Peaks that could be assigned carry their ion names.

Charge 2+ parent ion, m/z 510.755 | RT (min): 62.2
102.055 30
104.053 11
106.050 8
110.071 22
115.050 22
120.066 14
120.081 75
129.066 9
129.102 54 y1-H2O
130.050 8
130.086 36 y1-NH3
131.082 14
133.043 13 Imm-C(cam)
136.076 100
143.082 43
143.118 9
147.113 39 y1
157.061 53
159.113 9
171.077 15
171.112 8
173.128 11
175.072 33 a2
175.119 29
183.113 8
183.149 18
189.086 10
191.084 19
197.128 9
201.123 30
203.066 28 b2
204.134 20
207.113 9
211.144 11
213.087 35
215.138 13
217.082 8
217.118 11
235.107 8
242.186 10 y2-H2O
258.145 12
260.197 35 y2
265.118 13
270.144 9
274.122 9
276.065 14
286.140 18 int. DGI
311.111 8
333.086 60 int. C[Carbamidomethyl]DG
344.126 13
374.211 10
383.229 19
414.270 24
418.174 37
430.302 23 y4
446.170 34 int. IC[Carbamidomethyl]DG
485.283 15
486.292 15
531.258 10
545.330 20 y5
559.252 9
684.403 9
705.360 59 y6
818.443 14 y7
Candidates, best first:
#1 SDIC[Carbamidomethyl]DGILK, probability 99%
PTMs: carbamidomethylation on C4 | Chemical formula: C42H73N11O16S | Theoretical neutral mass: 1019.4957 Da | Share of listed intensity explained: 34% | Bond coverage: 6 of 8 | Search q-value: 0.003 | Measured neutral mass: 1019.495 Da

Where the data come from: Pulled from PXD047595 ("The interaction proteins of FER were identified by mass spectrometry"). The sample was taken from Arabidopsis thaliana. Experimental condition: genotype: FER-GFP transgenic; treatment: FER-GFP pull-down. Proteins were cut into peptides with trypsin. Spectra from Q Exactive Plus, fragmentation method HCD.